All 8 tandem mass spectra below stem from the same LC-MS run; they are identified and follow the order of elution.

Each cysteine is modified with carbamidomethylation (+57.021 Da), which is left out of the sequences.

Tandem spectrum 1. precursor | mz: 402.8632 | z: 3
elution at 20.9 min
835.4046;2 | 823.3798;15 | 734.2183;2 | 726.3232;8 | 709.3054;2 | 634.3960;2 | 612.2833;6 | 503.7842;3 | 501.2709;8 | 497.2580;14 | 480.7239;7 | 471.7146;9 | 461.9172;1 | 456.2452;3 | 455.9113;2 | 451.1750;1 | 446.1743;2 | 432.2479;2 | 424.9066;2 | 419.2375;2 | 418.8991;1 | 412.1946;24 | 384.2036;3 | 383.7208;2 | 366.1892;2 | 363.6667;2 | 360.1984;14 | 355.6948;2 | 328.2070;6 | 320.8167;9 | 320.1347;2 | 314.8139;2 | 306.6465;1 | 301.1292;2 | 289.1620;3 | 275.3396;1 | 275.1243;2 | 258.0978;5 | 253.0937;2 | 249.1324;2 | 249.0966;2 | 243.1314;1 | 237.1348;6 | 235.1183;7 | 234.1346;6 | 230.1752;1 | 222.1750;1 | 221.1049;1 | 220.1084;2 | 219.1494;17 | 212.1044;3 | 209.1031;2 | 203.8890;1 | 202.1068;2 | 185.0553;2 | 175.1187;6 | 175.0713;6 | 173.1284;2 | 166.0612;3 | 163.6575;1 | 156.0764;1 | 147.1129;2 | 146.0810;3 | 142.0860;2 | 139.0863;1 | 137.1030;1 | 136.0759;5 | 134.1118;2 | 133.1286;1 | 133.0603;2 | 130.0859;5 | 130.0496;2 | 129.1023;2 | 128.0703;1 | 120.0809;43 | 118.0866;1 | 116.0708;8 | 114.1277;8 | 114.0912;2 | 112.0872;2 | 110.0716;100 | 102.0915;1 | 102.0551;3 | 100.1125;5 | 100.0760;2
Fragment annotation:
mz,ion
110.0716,immonium H
112.0872,immonium R-NH3
120.0809,immonium F
175.1187,y(1)+
209.1031,internal HA
212.1044,internal PN
219.1494,a(2)+
235.1183,internal HP
237.1348,internal VH
249.1324,y(4)++
253.0937,internal DH
289.1620,y(2)+
306.6465,y(5)++
320.8167,y(8)+++
360.1984,y(3)+
363.6667,y(6)++
366.1892,b(3)-H2O+
384.2036,b(3)+
412.1946,y(7)++
471.7146,y(8)-H2O++
480.7239,y(8)++
497.2580,y(4)+
612.2833,y(5)+
709.3054,y(6)-NH3+
726.3232,y(6)+
823.3798,y(7)+
Peptide matches:
#1 FVHPNDHANR (0.99)
Mods: none | Matched intensity: 68% | Backbone bonds with an ion: 8 of 9 | Neutral mass: 1205.568 Da

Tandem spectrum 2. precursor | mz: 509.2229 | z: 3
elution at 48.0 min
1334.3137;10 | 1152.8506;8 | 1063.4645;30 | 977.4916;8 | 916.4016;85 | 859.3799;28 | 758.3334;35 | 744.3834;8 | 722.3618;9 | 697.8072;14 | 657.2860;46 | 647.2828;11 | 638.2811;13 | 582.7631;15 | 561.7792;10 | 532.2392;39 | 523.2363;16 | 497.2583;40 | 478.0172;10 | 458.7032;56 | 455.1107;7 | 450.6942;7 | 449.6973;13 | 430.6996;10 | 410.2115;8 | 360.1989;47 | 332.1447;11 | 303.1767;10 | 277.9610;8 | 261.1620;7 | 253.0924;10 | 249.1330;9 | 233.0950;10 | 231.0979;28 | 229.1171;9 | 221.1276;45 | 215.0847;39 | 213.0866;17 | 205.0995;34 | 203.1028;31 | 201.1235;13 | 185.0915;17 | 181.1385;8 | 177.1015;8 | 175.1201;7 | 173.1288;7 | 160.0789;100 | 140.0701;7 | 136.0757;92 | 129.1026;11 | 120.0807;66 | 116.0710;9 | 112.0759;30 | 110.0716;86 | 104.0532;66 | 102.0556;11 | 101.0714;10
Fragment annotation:
mz,ion
102.0556,immonium E
104.0532,immonium M
110.0716,immonium H
120.0807,immonium F
175.1201,y(1)+
185.0915,internal TT-H2O
203.1028,internal TT
205.0995,a(2)+
213.0866,internal TE-H2O
215.0847,b(2)-H2O+
231.0979,internal TE
233.0950,b(2)+
249.1330,y(5)++
303.1767,y(3)+
332.1447,internal TET
360.1989,y(4)+
449.6973,y(9)-H2O++
458.7032,y(9)++
497.2583,y(5)+
523.2363,y(10)-H2O++
532.2392,y(10)++
582.7631,y(11)++
638.2811,y(12)-H2O++
647.2828,y(12)++
657.2860,y(6)+
697.8072,y(13)++
758.3334,y(7)+
859.3799,y(8)+
916.4016,y(9)+
1063.4645,y(10)+
Peptide matches:
#1 MTETFGTTCHGAGR (0.99)
Mods: only the fixed ones | Matched intensity: 66% | Backbone bonds with an ion: 12 of 13 | Neutral mass: 1524.647 Da

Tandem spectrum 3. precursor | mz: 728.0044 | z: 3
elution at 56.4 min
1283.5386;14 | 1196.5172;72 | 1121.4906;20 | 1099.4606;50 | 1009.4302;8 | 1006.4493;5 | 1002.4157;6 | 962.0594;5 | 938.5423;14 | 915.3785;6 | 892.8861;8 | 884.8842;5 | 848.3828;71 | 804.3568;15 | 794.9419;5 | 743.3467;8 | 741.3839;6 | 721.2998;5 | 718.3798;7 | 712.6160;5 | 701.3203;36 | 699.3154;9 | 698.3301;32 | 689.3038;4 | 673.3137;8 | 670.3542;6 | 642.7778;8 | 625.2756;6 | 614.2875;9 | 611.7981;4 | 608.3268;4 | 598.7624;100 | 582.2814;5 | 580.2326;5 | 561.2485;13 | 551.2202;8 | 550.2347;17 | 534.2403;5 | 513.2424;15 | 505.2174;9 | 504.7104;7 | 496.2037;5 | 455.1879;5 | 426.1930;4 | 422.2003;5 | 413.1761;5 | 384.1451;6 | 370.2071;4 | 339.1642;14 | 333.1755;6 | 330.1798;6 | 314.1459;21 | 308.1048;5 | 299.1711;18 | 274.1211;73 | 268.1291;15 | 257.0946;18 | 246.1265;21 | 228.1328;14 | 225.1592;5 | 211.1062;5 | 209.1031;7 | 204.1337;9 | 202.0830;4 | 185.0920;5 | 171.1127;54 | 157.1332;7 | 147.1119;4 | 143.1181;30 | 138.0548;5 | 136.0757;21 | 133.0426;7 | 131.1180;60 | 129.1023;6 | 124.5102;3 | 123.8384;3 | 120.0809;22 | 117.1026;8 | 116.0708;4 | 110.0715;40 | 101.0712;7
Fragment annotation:
mz,ion
101.0712,immonium Q
110.0715,immonium H
129.1023,y(1)-H2O+
133.0426,immonium C(cam)
143.1181,a(2)+
147.1119,y(1)+
171.1127,b(2)+
204.1337,y(2)+
299.1711,internal AVQ
333.1755,y(3)+
339.1642,internal PPSG
370.2071,internal AVQA
550.2347,y(10)++
598.7624,y(11)++
670.3542,b(7)+
698.3301,y(6)+
741.3839,b(8)+
892.8861,y(18)++
915.3785,y(8)+
1002.4157,y(9)+
1006.4493,y(20)++
1009.4302,b(21)-H2O++
1099.4606,y(10)+
1196.5172,y(11)+
1283.5386,y(12)+
Peptide matches:
#1 VAVQASNASASPPSGCPMHEGK (0.99)
Mods: only the fixed ones | Matched intensity: 44% | Backbone bonds with an ion: 13 of 21 | Neutral mass: 2180.991 Da

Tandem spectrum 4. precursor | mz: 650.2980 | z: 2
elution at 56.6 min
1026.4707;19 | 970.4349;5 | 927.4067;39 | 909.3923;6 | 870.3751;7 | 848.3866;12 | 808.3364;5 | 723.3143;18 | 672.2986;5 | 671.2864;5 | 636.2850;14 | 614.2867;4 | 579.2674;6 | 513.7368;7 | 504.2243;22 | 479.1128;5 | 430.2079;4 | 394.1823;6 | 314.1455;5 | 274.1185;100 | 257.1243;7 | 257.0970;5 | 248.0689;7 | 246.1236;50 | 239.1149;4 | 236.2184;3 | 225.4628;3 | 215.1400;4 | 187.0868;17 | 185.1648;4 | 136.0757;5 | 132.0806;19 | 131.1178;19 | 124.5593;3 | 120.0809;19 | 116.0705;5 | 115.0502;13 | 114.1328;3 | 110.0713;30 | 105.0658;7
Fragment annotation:
mz,ion
110.0713,immonium H
115.0502,internal GG
120.0809,immonium F
239.1149,y(2)-H2O+
246.1236,a(2)+
257.1243,y(2)+
274.1185,b(2)+
394.1823,y(3)+
430.2079,b(4)+
504.2243,y(4)-H2O+
513.7368,y(10)++
579.2674,y(5)+
636.2850,y(6)+
723.3143,y(7)+
870.3751,y(8)+
909.3923,y(9)-H2O+
927.4067,y(9)+
1026.4707,y(10)+
Peptide matches:
#1 SWVGFSGGQHHT (0.99)
Mods: none | Matched intensity: 71% | Backbone bonds with an ion: 8 of 11 | Neutral mass: 1298.581 Da

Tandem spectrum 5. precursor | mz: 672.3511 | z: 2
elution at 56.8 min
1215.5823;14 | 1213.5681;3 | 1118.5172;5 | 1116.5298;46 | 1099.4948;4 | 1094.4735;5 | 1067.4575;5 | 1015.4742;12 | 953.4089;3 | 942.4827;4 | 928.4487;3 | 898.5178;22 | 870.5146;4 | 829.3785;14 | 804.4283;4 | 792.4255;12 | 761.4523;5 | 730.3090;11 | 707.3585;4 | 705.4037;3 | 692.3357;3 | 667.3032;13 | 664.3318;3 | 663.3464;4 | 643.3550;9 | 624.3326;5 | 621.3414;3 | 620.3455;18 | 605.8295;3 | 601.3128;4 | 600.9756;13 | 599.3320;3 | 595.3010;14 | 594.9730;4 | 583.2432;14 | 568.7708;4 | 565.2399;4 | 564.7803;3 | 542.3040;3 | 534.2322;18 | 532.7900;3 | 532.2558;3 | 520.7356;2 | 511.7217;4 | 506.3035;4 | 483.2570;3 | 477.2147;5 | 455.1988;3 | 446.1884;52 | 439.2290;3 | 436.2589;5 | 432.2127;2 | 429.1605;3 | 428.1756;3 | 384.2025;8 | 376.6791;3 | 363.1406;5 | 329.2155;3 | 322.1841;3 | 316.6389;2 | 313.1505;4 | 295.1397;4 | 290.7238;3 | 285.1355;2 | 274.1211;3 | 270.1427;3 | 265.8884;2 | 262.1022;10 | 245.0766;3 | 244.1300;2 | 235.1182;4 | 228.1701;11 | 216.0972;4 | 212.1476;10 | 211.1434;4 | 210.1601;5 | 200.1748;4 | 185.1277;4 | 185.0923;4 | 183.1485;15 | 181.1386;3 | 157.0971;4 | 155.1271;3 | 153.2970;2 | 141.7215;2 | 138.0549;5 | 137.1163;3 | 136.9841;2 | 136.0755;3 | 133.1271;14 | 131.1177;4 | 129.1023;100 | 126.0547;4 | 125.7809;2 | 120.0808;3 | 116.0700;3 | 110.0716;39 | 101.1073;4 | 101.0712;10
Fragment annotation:
mz,ion
101.0712,immonium Q
101.1073,a(1)+
110.0716,immonium H
120.0808,immonium F
200.1748,a(2)+
210.1601,b(2)-H2O+
211.1434,b(2)-NH3+
228.1701,b(2)+
245.0766,y(2)-NH3+
262.1022,y(2)+
295.1397,internal PSQ-H2O
313.1505,internal PSQ
329.2155,b(3)+
384.2025,internal VFH
428.1756,y(4)-H2O+
429.1605,y(4)-NH3+
446.1884,y(4)+
532.7900,b(10)-H2O++
565.2399,y(5)-H2O+
583.2432,y(5)+
605.8295,b(11)++
663.3464,prec-H2O++
730.3090,y(6)+
761.4523,b(7)+
829.3785,y(7)+
870.5146,a(8)+
898.5178,b(8)+
928.4487,y(8)+
1015.4742,y(9)+
1099.4948,y(10)-NH3+
1116.5298,y(10)+
1215.5823,y(11)+
Peptide matches:
#1 KVTSVVFHPSQD (0.99)
Mods: none | Matched intensity: 44% | Backbone bonds with an ion: 10 of 11 | Neutral mass: 1342.688 Da

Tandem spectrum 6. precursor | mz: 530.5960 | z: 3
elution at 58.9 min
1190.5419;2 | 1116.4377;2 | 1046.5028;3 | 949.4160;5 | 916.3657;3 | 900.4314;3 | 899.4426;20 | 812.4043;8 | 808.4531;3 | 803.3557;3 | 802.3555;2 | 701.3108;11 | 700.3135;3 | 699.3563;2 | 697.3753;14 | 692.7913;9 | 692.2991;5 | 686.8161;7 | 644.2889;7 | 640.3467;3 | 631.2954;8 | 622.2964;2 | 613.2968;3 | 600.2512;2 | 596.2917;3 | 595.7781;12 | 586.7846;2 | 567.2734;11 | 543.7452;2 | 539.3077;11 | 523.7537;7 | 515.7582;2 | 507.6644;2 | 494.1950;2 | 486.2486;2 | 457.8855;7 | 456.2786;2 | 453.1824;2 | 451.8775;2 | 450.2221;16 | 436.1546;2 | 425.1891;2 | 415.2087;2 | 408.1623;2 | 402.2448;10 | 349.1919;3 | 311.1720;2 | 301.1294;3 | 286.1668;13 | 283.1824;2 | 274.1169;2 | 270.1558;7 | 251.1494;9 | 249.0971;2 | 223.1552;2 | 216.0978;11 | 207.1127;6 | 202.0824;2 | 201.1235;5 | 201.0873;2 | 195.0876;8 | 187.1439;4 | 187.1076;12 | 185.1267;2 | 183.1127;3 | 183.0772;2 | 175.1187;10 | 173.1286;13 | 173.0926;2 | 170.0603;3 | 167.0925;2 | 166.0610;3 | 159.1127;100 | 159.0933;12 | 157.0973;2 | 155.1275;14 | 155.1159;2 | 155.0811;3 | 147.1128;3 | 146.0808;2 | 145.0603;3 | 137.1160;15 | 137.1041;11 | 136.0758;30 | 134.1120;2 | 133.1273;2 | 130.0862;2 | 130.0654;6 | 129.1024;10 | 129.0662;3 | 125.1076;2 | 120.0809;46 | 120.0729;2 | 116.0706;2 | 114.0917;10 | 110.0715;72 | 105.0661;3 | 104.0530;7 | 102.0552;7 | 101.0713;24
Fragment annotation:
mz,ion
101.0713,immonium Q
110.0715,immonium H
120.0809,immonium F
173.1286,a(2)+
175.1187,y(1)+
183.1127,b(2)-H2O+
201.1235,b(2)+
216.0978,internal AGS
270.1558,y(5)++
311.1720,b(3)-H2O+
349.1919,y(7)++
402.2448,y(4)+
450.2221,y(9)++
523.7537,y(10)++
539.3077,y(5)+
567.2734,y(11)++
586.7846,y(12)-H2O++
595.7781,y(12)++
622.2964,y(13)-H2O++
631.2954,y(13)++
640.3467,y(6)+
686.8161,y(14)-NH3++
697.3753,y(7)+
812.4043,y(8)+
899.4426,y(9)+
1046.5028,y(10)+
1190.5419,y(12)+
Peptide matches:
#1 LSQAGSFSDGTHGGLR (0.99)
Mods: none | Matched intensity: 43% | Backbone bonds with an ion: 12 of 15 | Neutral mass: 1588.766 Da

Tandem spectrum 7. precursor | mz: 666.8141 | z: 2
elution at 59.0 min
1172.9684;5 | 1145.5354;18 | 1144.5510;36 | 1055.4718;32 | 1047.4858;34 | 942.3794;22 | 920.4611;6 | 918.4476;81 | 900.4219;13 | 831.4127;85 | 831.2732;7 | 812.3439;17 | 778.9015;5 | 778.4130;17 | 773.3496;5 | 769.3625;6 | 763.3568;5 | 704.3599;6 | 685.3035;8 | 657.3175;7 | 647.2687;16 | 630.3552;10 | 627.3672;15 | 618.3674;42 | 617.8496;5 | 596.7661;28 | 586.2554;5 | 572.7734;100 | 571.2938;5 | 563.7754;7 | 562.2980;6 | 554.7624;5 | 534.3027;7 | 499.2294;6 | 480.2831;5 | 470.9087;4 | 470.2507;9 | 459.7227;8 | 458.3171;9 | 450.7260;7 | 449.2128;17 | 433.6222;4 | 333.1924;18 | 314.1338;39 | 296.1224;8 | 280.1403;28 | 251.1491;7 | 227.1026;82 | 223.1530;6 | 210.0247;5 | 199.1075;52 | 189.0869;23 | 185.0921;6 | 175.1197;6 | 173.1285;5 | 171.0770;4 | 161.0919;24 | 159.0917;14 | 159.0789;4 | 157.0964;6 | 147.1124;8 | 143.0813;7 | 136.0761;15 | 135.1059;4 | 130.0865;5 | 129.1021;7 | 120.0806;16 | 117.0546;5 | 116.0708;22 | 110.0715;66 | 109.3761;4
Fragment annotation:
mz,ion
110.0715,immonium H
129.1021,y(1)-H2O+
130.0865,y(1)-NH3+
136.0761,immonium Y
147.1124,y(1)+
157.0964,internal SP-CO
159.0917,immonium W
161.0919,a(2)+
171.0770,b(2)-H2O+
185.0921,internal SP
189.0869,b(2)+
199.1075,internal PE-CO
227.1026,internal PE
296.1224,internal SPE-H2O
314.1338,internal SPE
333.1924,y(2)+
450.7260,y(7)-H2O++
459.7227,y(7)++
470.2507,y(3)+
499.2294,internal PYTH
563.7754,y(9)-H2O++
571.2938,y(4)+
572.7734,y(9)++
685.3035,internal PYTHW
831.4127,y(6)+
918.4476,y(7)+
1047.4858,y(8)+
1144.5510,y(9)+
Peptide matches:
#1 TSPESPYTHWK (0.99)
Mods: none | Matched intensity: 62% | Backbone bonds with an ion: 8 of 10 | Neutral mass: 1331.614 Da

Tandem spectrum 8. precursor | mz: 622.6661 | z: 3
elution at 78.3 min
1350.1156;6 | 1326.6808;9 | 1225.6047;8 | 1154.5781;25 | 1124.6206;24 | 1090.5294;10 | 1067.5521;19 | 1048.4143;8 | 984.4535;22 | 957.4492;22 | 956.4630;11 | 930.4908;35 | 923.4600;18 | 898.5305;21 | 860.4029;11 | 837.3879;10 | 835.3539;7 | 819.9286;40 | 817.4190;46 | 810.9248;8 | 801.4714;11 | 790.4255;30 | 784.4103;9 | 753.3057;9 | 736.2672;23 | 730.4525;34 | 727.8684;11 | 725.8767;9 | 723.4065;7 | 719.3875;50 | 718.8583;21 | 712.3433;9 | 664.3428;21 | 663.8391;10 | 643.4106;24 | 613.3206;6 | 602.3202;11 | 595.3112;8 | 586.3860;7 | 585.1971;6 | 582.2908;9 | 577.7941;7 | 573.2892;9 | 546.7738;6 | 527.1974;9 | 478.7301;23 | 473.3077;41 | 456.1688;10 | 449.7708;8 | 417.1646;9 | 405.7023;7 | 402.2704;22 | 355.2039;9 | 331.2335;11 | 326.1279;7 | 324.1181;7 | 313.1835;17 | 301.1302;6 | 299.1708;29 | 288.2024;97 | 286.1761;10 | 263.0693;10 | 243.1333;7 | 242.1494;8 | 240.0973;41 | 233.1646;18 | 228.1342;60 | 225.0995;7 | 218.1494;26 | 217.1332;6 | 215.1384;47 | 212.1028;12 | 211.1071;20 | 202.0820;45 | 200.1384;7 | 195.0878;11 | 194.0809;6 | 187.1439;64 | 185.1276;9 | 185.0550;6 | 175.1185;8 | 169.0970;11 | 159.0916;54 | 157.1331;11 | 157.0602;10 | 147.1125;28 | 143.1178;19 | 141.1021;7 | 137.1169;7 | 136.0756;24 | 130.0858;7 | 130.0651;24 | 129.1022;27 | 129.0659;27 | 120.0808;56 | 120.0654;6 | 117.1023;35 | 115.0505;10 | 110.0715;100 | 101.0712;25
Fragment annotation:
mz,ion
101.0712,immonium Q
110.0715,immonium H
175.1185,y(1)+
200.1384,a(2)+
211.1071,b(2)-NH3+
228.1342,b(2)+
288.2024,y(2)+
299.1708,b(3)+
313.1835,internal QAL
577.7941,y(10)++
602.3202,y(5)+
613.3206,y(11)++
663.8391,y(12)++
718.8583,y(13)-H2O++
727.8684,y(13)++
784.4103,y(14)++
810.9248,y(15)-H2O++
817.4190,y(7)+
819.9286,y(15)++
930.4908,y(8)+
1067.5521,y(9)+
1154.5781,y(10)+
1225.6047,y(11)+
1326.6808,y(12)+
Peptide matches:
#1 VQALQTASHLSQQADLR (0.99)
Mods: none | Matched intensity: 32% | Backbone bonds with an ion: 12 of 16 | Neutral mass: 1864.976 Da

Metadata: The sample derives from Homo sapiens. Fragmentation | HCD.